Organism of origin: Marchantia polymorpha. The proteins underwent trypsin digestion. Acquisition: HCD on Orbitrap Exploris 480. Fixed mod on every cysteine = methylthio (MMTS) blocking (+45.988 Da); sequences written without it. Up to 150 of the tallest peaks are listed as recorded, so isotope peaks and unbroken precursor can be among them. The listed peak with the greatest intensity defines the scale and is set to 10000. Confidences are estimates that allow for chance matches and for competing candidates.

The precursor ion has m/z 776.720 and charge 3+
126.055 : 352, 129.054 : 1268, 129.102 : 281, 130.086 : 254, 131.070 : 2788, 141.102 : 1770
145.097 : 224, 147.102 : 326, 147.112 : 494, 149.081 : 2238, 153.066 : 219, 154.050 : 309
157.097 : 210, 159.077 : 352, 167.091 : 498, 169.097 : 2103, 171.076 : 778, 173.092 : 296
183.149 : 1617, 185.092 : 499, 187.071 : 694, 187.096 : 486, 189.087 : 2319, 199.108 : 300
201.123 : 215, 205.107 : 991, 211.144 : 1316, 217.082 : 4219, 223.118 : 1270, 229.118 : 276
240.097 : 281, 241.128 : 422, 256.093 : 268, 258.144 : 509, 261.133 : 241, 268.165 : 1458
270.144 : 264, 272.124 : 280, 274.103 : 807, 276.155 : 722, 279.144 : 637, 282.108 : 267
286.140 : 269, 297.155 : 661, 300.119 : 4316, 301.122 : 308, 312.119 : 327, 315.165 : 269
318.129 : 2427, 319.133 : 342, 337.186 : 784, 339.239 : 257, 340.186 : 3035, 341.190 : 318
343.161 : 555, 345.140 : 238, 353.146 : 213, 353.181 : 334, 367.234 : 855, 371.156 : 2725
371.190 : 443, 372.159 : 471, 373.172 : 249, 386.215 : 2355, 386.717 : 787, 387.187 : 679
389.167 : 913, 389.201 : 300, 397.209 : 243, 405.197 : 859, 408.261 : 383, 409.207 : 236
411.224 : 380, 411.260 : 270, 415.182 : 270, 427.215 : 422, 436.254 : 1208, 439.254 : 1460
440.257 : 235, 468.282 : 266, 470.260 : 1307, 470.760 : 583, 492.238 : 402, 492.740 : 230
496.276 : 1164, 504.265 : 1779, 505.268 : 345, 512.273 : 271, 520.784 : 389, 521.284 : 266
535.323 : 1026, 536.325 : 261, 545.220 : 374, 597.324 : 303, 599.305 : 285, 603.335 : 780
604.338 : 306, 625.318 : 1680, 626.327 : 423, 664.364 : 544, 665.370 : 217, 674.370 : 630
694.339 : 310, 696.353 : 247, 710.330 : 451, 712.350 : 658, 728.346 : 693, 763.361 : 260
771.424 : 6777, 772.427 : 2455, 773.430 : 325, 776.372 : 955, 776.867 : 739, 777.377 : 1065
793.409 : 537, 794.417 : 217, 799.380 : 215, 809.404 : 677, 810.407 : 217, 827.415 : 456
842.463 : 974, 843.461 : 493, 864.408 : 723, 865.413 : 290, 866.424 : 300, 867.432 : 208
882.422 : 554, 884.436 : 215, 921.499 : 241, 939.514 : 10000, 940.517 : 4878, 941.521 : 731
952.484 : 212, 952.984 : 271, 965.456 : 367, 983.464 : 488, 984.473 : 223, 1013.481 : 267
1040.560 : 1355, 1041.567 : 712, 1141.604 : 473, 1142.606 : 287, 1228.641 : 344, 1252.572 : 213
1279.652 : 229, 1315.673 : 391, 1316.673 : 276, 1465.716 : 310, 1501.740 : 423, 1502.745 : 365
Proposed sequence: SETAPIEVGESSTTPAPAVVEEK
Certainty: 99%
Chemical formula: C99H162N24O40 | Monoisotopic mass: 2327.1380 Da | Bonds covered: 20 of 22 | Source protein: CRAL-TRIO domain-containing protein (AXG93_725s1210, A0A176WGG7) | Location: 179-201 | Species: Marchantia polymorpha | Measured neutral mass: 2327.138 Da
Identified fragments:
- y1-H2O, 129.102
- y1-NH3, 130.086
- int(AP-CO), 141.102
- int(TA-CO), 145.097
- y1, 147.112
- int(VG), 157.097
- int(GE-CO), 159.077
- int(AP), 169.097
- int(TA), 173.092
- int(PI-CO), 183.149
- int(GE), 187.071
- a2, 189.087
- int(TP), 199.108
- int(EV-CO), 201.123
- int(PI), 211.144
- b2, 217.082
- int(EV), 229.118
- int(GES-H2O), 256.093
- y2-H2O, 258.144
- int(PAV), 268.165
- int(TAP), 270.144
- int(GES), 274.103
- y2, 276.155
- int(EVG), 286.140
- b3-H2O, 300.119
- b3-H2O M+1, 301.122
- b3, 318.129
- b3 M+1, 319.133
- int(PAPA), 337.186
- int(PIE), 340.186
- int(PIE) M+1, 341.190
- int(PAVV), 367.234
- b4-H2O, 371.156
- int(TTPA), 371.190
- b4-H2O M+1, 372.159
- int(VGES), 373.172
- y7^2+, 386.215
- y7^2+ M+1, 386.717
- y3-H2O, 387.187
- b4, 389.167
- y3, 405.197
- int(APIE), 411.224
- int(EVGE), 415.182
- int(PAPAV), 436.254
- int(PIEV), 439.254
- int(PIEV) M+1, 440.257
- y9^2+, 470.260
- y9^2+ M+1, 470.760
- int(PIEVG), 496.276
- y4, 504.265
- y4 M+1, 505.268
- y10-NH3^2+, 512.273
- y10^2+, 520.784
- y10^2+ M+1, 521.284
- int(PAPAVV), 535.323
- int(PAPAVV) M+1, 536.325
- b6, 599.305
- y5, 603.335
- y5 M+1, 604.338
- int(PIEVGE), 625.318
- int(PIEVGE) M+1, 626.327
- y6, 674.370
- b7-H2O, 710.330
- b7, 728.346
- y7, 771.424
- y7 M+1, 772.427
- y7 M+2, 773.430
- b8-H2O, 809.404
- b8-H2O M+1, 810.407
- b8, 827.415
- y8, 842.463
- y8 M+1, 843.461
- b9-H2O, 866.424
- b9-H2O M+1, 867.432
- b9, 884.436
- y9-H2O, 921.499
- y9, 939.514
- y9 M+1, 940.517
- y9 M+2, 941.521
- b10, 1013.481
- y10, 1040.560
- y10 M+1, 1041.567
- y11, 1141.604
- y11 M+1, 1142.606
- y12, 1228.641
- y13, 1315.673
- y13 M+1, 1316.673
- y15, 1501.740
- y15 M+1, 1502.745